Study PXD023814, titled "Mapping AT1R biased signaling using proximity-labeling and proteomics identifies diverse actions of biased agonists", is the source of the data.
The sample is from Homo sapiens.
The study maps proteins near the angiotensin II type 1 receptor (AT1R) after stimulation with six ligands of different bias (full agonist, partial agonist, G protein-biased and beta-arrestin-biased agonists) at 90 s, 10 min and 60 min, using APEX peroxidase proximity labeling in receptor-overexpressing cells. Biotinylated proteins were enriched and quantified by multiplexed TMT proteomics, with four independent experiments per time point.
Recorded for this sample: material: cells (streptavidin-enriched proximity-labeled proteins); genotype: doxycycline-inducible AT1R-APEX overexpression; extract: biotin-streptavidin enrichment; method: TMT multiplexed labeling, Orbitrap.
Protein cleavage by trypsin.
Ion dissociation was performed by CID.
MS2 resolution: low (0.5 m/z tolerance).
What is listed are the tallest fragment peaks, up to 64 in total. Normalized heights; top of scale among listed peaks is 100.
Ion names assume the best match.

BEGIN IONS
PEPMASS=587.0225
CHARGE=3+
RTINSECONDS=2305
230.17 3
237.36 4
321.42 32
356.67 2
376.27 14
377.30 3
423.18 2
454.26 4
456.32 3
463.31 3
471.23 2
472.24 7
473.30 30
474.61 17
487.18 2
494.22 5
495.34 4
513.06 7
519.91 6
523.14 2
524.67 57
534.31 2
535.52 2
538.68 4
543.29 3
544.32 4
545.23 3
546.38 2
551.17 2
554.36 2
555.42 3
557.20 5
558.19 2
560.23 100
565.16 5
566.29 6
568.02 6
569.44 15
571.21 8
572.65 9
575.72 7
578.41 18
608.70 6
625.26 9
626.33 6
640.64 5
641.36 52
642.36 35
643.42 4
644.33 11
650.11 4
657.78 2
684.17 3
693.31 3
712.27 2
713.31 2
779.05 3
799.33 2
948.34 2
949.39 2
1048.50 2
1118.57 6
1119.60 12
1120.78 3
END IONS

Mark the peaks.
b10++ 560.23, b9++ 524.67, y4 641.36, y4++ 321.42, y2 473.30, b8++ 474.61, y1 376.27, b12++ 644.33, b5 625.26, y9++ 568.02, b10 1118.57, y3 544.32, y1 iso1 377.30, b4 554.36, y5++ 356.67

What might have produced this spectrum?
1. (tmt)-PGVAAPPEVAPAPK(tmt), probability 99%

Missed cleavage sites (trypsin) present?
No missed sites.

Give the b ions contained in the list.
b4, b5, b8, b9, b10 and b12.